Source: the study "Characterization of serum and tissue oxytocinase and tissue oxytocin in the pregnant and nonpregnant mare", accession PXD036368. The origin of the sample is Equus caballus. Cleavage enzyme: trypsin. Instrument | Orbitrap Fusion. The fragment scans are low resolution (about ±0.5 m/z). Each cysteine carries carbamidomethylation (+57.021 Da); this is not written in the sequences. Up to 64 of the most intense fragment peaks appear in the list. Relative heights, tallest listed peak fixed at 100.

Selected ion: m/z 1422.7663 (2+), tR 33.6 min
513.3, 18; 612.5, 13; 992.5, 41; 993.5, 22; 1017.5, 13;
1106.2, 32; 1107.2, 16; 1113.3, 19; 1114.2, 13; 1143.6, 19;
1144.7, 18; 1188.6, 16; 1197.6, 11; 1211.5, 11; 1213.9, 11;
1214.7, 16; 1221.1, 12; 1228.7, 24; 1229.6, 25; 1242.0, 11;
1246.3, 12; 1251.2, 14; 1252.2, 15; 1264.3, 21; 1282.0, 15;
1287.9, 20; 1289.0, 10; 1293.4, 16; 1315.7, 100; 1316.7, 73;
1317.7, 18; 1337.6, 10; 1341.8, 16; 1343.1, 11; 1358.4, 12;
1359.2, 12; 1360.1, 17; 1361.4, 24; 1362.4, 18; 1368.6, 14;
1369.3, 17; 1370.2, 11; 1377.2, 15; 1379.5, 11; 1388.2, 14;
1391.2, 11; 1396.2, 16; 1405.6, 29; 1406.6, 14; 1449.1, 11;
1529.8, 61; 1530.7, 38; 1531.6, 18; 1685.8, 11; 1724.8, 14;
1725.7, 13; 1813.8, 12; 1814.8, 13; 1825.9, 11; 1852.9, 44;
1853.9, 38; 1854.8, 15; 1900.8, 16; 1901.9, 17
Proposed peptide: AVLGEVVLYSGARPPSQQPGPEVPAPTK - fairly high
Modifications: none
Elemental formula: C128H206N34O39
From protein: Valine--tRNA ligase (VARS1, F6UXK2)
Species: Equus caballus
Precursor neutral mass: 2843.518 Da
Interpreted peaks: b13 1315.7 | b13 iso1 1316.7 | y15 1529.8 | b18 1852.9 | y10 992.5 | b18 iso1 1853.9 | y15 iso1 1530.7 | y10 iso1 993.5 | y5 513.3 | y19 iso1 1901.9 | y19 1900.8 | b17 1724.8 | b17 iso1 1725.7 | y16 1685.8 | y26^2 1337.6